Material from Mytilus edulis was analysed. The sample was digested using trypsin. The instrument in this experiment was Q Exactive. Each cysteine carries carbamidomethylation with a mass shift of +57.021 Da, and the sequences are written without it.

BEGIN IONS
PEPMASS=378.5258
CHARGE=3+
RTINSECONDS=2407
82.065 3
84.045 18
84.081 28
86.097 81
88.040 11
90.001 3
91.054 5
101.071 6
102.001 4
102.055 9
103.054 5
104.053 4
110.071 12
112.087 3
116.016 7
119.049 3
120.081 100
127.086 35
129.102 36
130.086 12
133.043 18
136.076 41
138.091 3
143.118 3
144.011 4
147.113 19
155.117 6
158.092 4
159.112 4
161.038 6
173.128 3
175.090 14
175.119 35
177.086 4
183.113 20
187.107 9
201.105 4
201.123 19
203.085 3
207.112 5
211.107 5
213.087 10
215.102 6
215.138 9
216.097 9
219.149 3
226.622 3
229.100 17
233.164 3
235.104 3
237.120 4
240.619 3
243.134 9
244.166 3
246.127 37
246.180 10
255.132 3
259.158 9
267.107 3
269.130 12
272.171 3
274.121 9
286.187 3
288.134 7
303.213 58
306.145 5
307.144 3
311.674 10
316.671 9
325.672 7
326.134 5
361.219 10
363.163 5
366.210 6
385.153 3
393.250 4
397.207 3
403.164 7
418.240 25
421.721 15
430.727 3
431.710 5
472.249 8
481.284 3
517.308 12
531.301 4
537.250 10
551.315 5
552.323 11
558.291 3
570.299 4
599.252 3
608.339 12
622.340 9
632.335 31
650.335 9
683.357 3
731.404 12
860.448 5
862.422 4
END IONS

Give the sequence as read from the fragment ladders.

The precursor at m/z 378.5258 with charge 3+ has a neutral mass of 1132.556 Da.

The y series goes from the C-terminus, and its starting value is water plus a proton (19.018):
y1 175.119: +156.101 = R
y2 303.213: +128.094 = K
y3 418.240: +115.027 = D
y4 517.308: +99.068 = V
y5 632.335: +115.027 = D
y6 731.404: +99.069 = V
y7 860.448: +129.044 = E
MH+ minus the last y ion: 273.11 = a gap that fits C(+57.02) + L/I, or S + W (order open)

The b ions, taken from the N-terminus, build up from a proton (1.007):
b2 274.121: +273.114 = a gap that fits C(+57.02) + L/I, or S + W (order open)
b3 403.164: +129.043 = E

So far the sequence reads <273.114>EVDVDKR, with masses in place of the unread parts.

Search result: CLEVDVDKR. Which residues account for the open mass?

C(+57.02)L accounts for the 273.114 gap (calc. 273.115).
Total: 1132.555 Da calculated, 1132.556 Da from the precursor.

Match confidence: 99%
Fragment assignments:
m/z 175.119: y1 +R
m/z 303.213: y2 +K
m/z 418.240: y3 +D
m/z 517.308: y4 +V
m/z 259.158: y4++
m/z 632.335: y5 +D
m/z 316.671: y5++
m/z 731.404: y6 +V
m/z 366.210: y6++
m/z 860.448: y7 +E
m/z 430.727: y7++
m/z 274.121: b2 +CL
m/z 403.164: b3 +E
m/z 158.092: y1-NH3
m/z 286.187: y2-NH3
m/z 421.721: y7-H2O++
m/z 385.153: b3-H2O
m/z 599.252: b5-H2O
m/z 133.043: a1
m/z 246.127: a2
m/z 84.045: imm E-H2O
m/z 84.081: imm K-NH3
m/z 86.097: imm L/I
m/z 88.040: imm D
m/z 102.055: imm E
m/z 112.087: imm R-NH3